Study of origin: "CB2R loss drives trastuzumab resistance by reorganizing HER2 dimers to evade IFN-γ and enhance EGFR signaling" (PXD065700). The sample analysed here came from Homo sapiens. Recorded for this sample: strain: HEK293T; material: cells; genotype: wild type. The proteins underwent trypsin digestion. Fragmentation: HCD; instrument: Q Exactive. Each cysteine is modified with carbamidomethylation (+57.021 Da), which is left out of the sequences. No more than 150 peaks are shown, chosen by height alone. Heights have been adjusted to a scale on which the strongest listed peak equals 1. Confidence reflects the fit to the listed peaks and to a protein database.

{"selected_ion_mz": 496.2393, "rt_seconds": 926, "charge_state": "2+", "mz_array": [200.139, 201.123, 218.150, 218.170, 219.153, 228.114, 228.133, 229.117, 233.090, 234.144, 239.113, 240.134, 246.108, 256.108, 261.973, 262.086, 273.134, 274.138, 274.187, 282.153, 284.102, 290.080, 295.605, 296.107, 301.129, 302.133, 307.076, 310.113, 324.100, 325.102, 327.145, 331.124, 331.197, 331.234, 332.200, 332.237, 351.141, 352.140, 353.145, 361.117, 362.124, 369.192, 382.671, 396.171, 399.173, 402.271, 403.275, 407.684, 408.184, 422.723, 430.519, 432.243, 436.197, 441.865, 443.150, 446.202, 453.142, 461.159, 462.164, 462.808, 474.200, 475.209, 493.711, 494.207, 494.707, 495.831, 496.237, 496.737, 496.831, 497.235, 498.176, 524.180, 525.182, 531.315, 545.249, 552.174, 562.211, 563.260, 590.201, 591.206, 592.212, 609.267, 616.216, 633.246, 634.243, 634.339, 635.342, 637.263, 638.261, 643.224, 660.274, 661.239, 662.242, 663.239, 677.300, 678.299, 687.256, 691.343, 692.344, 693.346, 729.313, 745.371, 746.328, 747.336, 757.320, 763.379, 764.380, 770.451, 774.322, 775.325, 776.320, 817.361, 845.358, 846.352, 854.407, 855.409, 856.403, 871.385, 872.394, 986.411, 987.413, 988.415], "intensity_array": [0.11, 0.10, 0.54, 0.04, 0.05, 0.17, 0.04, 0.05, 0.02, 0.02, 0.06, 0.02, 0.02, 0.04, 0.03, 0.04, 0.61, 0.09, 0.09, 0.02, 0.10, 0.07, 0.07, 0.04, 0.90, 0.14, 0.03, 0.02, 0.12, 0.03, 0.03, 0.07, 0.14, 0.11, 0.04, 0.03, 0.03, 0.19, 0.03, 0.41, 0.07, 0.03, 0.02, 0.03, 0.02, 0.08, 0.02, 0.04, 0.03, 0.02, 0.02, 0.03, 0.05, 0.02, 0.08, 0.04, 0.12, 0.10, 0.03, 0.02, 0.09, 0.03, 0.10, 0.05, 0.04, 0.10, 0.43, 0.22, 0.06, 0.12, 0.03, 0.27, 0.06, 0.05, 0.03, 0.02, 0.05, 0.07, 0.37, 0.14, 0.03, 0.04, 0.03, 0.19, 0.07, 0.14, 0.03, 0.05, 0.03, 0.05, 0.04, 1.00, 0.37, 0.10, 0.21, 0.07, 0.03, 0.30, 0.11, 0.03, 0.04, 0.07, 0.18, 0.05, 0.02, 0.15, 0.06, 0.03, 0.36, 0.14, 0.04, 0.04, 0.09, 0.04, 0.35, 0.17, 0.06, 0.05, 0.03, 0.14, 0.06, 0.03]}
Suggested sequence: HYCEAIAK
Estimated probability: 99%
PTMs: only the fixed ones | Molecular formula: C43H66N12O13S | Precursor error: +4.8 ppm | Explained intensity: 70% | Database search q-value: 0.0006 | Taxon: Homo sapiens
Explained peaks: 200.139 [y2-H2O] | 201.123 [y2-NH3] | 218.150 [y2] | 219.153 [y2 M+1] | 262.086 [CE-CO internal] | 273.134 [a2] | 274.138 [a2 M+1] | 290.080 [CE internal] | 295.605 [b4^2] | 296.107 [YC-CO internal] | 301.129 [b2] | 302.133 [b2 M+1] | 324.100 [YC internal] | 325.102 [YC internal M+1] | 331.124 [b5^2] | 331.234 [y3] | 332.237 [y3 M+1] | 361.117 [CEA internal] | 362.124 [CEA internal M+1] | 402.271 [y4] | 403.275 [y4 M+1] | 443.150 [b3-H2O] | 453.142 [YCE internal] | 461.159 [b3] | 462.164 [b3 M+1] | 474.200 [CEAI internal] | 496.237 [parent^2] | 496.737 [parent^2 M+1] | 497.235 [parent^2 M+2] | 524.180 [YCEA internal] | 525.182 [YCEA internal M+1] | 531.315 [y5] | 590.201 [b4] | 591.206 [b4 M+1] | 592.212 [b4 M+2] | 633.246 [a5] | 643.224 [b5-H2O] | 661.239 [b5] | 662.242 [b5 M+1] | 691.343 [y6] | 692.344 [y6 M+1] | 693.346 [y6 M+2] | 746.328 [a6] | 747.336 [a6 M+1] | 774.322 [b6] | 775.325 [b6 M+1] | 817.361 [a7] | 845.358 [b7] | 854.407 [y7] | 855.409 [y7 M+1]